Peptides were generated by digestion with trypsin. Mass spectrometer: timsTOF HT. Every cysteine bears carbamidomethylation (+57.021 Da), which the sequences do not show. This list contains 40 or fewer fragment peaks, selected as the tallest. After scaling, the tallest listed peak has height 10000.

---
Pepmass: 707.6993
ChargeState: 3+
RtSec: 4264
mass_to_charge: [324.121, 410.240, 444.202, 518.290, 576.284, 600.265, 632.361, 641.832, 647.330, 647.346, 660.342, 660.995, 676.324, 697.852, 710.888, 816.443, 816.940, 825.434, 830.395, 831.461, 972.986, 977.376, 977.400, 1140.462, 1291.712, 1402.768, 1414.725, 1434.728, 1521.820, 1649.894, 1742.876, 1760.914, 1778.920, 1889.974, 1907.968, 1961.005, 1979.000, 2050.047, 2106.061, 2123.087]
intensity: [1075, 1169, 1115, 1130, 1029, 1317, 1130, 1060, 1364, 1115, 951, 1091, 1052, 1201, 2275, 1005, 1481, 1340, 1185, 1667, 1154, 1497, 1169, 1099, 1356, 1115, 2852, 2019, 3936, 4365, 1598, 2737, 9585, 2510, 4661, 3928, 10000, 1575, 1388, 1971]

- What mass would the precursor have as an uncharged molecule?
  2120.076 Da. Working: subtract the proton mass 1.00728 from the m/z, then multiply by 3.

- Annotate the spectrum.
  518.290 y5; 600.265 b6; 647.330 y6; 660.342 y18^3+; 710.888 y13^2+; 816.443 y15-H2O^2+; 816.940 y15-NH3^2+; 825.434 y15^2+; 831.461 y8; 1291.712 y12; 1402.768 y13-H2O; 1521.820 y14; 1649.894 y15; 1760.914 y16-H2O; 1778.920 y16; 1889.974 y17-H2O; 1907.968 y17; 1961.005 y18-H2O; 1979.000 y18; 2050.047 y19

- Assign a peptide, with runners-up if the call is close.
  AAAEEQTEFTIVLAEAGDKK 99%